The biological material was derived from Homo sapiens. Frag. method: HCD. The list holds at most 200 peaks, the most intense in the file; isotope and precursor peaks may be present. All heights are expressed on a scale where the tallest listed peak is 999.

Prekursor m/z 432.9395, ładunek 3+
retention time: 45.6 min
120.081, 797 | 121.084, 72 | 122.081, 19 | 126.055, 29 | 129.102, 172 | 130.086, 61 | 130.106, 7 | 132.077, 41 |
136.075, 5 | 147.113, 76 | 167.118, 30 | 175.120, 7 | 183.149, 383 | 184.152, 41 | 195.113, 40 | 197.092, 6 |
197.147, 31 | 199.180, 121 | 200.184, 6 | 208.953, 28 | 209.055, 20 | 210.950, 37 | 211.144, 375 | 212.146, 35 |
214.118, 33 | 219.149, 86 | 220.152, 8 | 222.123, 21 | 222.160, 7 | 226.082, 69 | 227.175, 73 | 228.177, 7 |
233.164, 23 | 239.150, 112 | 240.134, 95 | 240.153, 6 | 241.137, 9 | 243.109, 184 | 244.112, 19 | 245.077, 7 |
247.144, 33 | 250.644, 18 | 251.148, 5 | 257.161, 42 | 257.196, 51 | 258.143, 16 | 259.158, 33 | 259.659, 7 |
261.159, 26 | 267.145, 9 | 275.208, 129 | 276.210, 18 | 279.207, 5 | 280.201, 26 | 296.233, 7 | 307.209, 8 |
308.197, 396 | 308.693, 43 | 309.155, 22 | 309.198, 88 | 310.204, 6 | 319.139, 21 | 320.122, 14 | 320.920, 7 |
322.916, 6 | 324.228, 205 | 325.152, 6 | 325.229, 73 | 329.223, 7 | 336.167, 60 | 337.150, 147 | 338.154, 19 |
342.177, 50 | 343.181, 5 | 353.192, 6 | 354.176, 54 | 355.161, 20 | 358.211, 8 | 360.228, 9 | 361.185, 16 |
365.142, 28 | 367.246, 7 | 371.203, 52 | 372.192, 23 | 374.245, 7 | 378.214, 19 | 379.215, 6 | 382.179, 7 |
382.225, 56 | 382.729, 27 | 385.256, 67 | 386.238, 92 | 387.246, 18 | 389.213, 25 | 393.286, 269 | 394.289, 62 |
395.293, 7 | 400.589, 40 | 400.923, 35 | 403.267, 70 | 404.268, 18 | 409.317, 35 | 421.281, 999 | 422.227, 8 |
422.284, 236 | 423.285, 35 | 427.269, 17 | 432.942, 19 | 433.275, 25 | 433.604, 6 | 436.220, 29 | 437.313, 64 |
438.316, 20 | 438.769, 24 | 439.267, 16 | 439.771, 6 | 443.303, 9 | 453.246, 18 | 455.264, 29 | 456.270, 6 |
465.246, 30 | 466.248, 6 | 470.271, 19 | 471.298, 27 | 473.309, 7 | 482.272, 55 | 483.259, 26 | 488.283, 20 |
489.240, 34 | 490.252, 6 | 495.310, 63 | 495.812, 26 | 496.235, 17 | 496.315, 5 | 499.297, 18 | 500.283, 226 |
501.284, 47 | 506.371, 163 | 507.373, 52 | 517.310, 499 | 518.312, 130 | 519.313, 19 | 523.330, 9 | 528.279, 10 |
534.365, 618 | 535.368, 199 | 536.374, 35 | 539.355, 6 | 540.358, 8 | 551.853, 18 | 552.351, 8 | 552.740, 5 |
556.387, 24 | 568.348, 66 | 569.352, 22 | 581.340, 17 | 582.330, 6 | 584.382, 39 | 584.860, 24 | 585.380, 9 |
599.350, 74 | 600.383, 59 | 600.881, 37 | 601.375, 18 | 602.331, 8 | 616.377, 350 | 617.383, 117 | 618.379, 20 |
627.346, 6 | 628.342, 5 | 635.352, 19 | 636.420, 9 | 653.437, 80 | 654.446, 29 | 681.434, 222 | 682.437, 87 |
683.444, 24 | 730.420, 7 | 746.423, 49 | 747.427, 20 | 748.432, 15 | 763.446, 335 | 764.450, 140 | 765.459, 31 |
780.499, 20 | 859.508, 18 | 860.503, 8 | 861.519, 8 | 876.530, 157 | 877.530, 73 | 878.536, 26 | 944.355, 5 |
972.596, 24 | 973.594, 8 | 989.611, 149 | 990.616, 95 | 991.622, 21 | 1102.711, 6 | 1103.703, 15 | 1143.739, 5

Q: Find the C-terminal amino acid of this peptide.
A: Lysine [K].

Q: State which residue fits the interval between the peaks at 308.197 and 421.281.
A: Measured gap 113.084 versus residue mass 113.084: a match to leucine or isoleucine (L/I).

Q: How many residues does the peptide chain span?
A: Residues: 11.

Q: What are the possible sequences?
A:
* PPIIIFVNQKK | confident, 99%

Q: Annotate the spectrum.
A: y1 147.113 | y2 275.208 | y3 403.267 | y4 517.310 | y4²⁺ 259.158 | y5 616.377 | y5²⁺ 308.693 | y6 763.446 | y6²⁺ 382.225 | y7 876.530 | y7²⁺ 438.769 | y8 989.611 | y8²⁺ 495.310 | y9²⁺ 551.853 | y10²⁺ 600.383 | y10³⁺ 400.589 | b2 195.113 | b3 308.197 | b4 421.281 | b5 534.365 | b6 681.434 | b7 780.499 | y1-H2O 129.102 | y1-NH3 130.086 | y2-H2O 257.196 | y3-H2O 385.256 | y3-NH3 386.238 | y4-H2O 499.297 | y4-NH3 500.283 | y4-NH3²⁺ 250.644 | y5-NH3 599.350 | y6-NH3 746.423 | y7-NH3 859.508 | y8-NH3 972.596 | a2 167.118 | a3 280.201 | a4 393.286 | a5 506.371 | a6 653.437 | p³⁺ 432.942 | internal PI-CO 183.149 | internal II-CO 199.180 | internal PI 211.144 | internal VN 214.118 | internal FV-CO 219.149 | internal II 227.175 | internal IF-CO 233.164 | internal NQ 243.109 | internal FV 247.144 | internal QK 257.161 | internal IF 261.159 | internal PII 324.228 | internal VNQ 342.177 | internal IFV 360.228 | internal FVN 361.185 | internal NQK 371.203 | internal IIF 374.245 | internal PIII 437.313 | internal VNQK 470.271 | internal IIFV 473.309 | internal PIIIF 584.382 | F immonium 120.081 | F immonium M+1 121.084 | y1-H2O M+1 130.106 | internal PI-CO M+1 184.152 | internal II-CO M+1 200.184 | internal PI M+1 212.146 | internal FV-CO M+1 220.152 | internal II M+1 228.177 | internal NQ M+1 244.112 | y4-NH3²⁺ M+1 251.148 | y4²⁺ M+1 259.659 | y2 M+1 276.210 | b3 M+1 309.198 | b3 M+2 310.204 | internal PII M+1 325.229 | internal VNQ M+1 343.181 | y6²⁺ M+1 382.729 | a4 M+1 394.289 | a4 M+2 395.293 | y10³⁺ M+1 400.923 | y3 M+1 404.268 | b4 M+1 422.284 | b4 M+2 423.285 | p³⁺ M+1 433.275 | internal PIII M+1 438.316 | y7²⁺ M+1 439.267 | y7²⁺ M+2 439.771 | y8²⁺ M+1 495.812 | y8²⁺ M+2 496.315 | y4-NH3 M+1 501.284 | a5 M+1 507.373 | y4 M+1 518.312 | y4 M+2 519.313 | b5 M+1 535.368 | b5 M+2 536.374 | y9²⁺ M+1 552.351 | internal PIIIF M+1 585.380 | y10²⁺ M+1 600.881 | y5 M+1 617.383 | a6 M+1 654.446 | b6 M+1 682.437 | b6 M+2 683.444 | y6-NH3 M+1 747.427 | y6-NH3 M+2 748.432 | y6 M+1 764.450 | y6 M+2 765.459 | y7 M+1 877.530 | y7 M+2 878.536 | y8-NH3 M+1 973.594 | y8 M+1 990.616 | y8 M+2 991.622